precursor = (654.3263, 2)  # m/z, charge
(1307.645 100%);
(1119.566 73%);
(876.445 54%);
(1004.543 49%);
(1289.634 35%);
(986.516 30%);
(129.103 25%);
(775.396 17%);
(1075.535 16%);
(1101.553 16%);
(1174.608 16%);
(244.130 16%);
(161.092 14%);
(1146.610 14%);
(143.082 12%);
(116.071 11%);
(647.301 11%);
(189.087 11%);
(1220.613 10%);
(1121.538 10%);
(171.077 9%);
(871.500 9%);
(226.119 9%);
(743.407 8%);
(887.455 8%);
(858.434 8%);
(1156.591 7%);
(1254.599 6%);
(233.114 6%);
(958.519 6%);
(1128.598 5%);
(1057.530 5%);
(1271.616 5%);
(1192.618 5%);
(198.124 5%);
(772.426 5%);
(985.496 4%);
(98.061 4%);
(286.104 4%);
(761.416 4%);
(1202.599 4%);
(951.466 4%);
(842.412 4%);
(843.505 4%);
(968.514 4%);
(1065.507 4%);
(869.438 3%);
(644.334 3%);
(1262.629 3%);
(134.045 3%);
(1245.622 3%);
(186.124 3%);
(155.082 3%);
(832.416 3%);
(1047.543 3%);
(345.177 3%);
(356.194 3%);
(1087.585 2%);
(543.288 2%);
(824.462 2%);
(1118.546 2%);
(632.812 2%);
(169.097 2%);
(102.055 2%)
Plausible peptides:
* STDKTKREEVD (confidence 0.99)
Molecular formula: C52H90N16O23
Precursor mass error: +1.2 ppm
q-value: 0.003
Protein match: Amelogenin, X isoform (AMELX, Q99217)
Protein positions: 181-191
Protein's organism: Homo sapiens
Observed mass: 1306.638 Da
Labelled peaks:
(1307.645 100%) (precursor);
(1119.566 73%) (y9);
(876.445 54%) (y7);
(1004.543 49%) (y8);
(1289.634 35%) (none);
(986.516 30%) (none);
(129.103 25%) (none);
(775.396 17%) (y6);
(1075.535 16%) (b9);
(1101.553 16%) (y9-H2O);
(1174.608 16%) (b10);
(244.130 16%) (int(DK));
(161.092 14%) (a2);
(1146.610 14%) (a10);
(143.082 12%) (none);
(116.071 11%) (none);
(647.301 11%) (y5);
(189.087 11%) (b2);
(1220.613 10%) (y10);
(1121.538 10%) (none);
(171.077 9%) (b2-H2O);
(871.500 9%) (none);
(226.119 9%) (none);
(743.407 8%) (none);
(887.455 8%) (none);
(858.434 8%) (y7-H2O);
(1156.591 7%) (b10-H2O);
(1254.599 6%) (none);
(233.114 6%) (y2);
(958.519 6%) (none);
(1128.598 5%) (none);
(1057.530 5%) (b9-H2O);
(1271.616 5%) (none);
(1192.618 5%) (none);
(198.124 5%) (none);
(772.426 5%) (none);
(985.496 4%) (none);
(98.061 4%) (none);
(286.104 4%) (b3-H2O);
(761.416 4%) (none);
(1202.599 4%) (y10-H2O);
(951.466 4%) (none);
(842.412 4%) (none);
(843.505 4%) (none);
(968.514 4%) (none);
(1065.507 4%) (none);
(869.438 3%) (none);
(644.334 3%) (none);
(1262.629 3%) (none);
(134.045 3%) (y1);
(1245.622 3%) (none);
(186.124 3%) (none);
(155.082 3%) (none);
(832.416 3%) (none);
(1047.543 3%) (a9);
(345.177 3%) (int(TDK));
(356.194 3%) (none);
(1087.585 2%) (none);
(543.288 2%) (int(KREE));
(824.462 2%) (none);
(1118.546 2%) (none);
(632.812 2%) (none);
(169.097 2%) (none);
(102.055 2%) (E immonium)

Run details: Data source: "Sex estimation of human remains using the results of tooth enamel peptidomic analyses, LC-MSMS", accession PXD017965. The analysed material came from Homo sapiens. Experimental condition: material: tooth enamel (archaeological remains). Keep in mind that nobody digested this sample with a protease before measuring it. Measured on Q Exactive.